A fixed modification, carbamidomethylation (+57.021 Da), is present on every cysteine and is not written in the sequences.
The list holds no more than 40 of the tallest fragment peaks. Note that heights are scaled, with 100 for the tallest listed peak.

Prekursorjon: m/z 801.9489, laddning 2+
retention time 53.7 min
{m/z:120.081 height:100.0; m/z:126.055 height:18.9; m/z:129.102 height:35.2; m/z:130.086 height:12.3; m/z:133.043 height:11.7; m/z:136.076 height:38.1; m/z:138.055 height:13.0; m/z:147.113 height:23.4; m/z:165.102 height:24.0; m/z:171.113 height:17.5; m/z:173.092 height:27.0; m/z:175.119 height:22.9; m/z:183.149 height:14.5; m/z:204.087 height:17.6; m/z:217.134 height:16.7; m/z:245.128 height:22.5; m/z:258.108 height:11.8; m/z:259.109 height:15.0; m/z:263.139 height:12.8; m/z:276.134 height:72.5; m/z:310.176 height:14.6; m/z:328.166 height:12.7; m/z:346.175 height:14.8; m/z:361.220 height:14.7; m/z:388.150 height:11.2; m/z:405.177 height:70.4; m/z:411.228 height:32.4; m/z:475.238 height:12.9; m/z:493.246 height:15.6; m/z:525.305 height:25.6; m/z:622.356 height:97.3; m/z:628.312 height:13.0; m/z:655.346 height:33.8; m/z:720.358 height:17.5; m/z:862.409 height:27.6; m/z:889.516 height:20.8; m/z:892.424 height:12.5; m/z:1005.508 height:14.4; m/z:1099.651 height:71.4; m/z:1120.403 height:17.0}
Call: FQEVPLGPLPPPSPK - almost certain
Modified residues: none
Precursor error: +0.9 ppm
Matched intensity: 57%
Neutral mass: 1601.883 Da
Annotation: 147.11 [y1], 525.31 [y5], 622.36 [y6], 889.52 [y9], 1099.65 [y11], 276.13 [b2], 405.18 [b3], 129.10 [y1-H2O], 130.09 [y1-NH3], 411.23 [y4-NH3], 259.11 [b2-NH3], 388.15 [b3-NH3], 171.11 [int. LG], 258.11 [int. QE], 120.08 [immonium F]

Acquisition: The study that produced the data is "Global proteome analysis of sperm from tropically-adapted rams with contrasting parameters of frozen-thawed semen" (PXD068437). The sample originates from Ovis aries. Sample conditions: strain: hair sheep. For digestion, trypsin was used. Instrument: Q Exactive Plus.